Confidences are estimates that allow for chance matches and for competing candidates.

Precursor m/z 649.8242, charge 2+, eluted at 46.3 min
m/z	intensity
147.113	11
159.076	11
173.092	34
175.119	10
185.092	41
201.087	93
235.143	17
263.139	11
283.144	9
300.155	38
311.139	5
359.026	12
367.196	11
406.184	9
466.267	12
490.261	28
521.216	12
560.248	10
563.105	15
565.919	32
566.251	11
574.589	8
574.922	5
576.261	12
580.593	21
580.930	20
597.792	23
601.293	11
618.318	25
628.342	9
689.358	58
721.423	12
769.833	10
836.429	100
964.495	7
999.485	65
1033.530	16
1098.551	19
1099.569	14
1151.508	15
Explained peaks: 836.429 = y7 | 201.087 = b2 | 999.485 = y8 | 689.358 = y6 | 300.155 = b3 | 173.092 = a2 | 490.261 = y4 | 618.318 = y5 | 1098.551 = y9 | 235.143 = internal VY-CO | 601.293 = y5-NH3 | 263.139 = internal VY | 147.113 = y1 | 283.144 = internal YF-CO | 311.139 = internal YF
Peptide call: AEVYFAQSQQK
Probability: 99%
Mods: none
Matched intensity: 59%
Protein: Malectin (MLEC, Q14165)
Protein positions: 128-138
Protein's organism: Homo sapiens
Precursor neutral mass: 1297.634 Da

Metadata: Species sampled: Homo sapiens. Recorded for this sample: strain: NB4; material: cells; medium: RPMI-1640; method: label-free nanoLC-MS/MS, Q Exactive, Top10 HCD. Spectra were acquired by HCD fragmentation.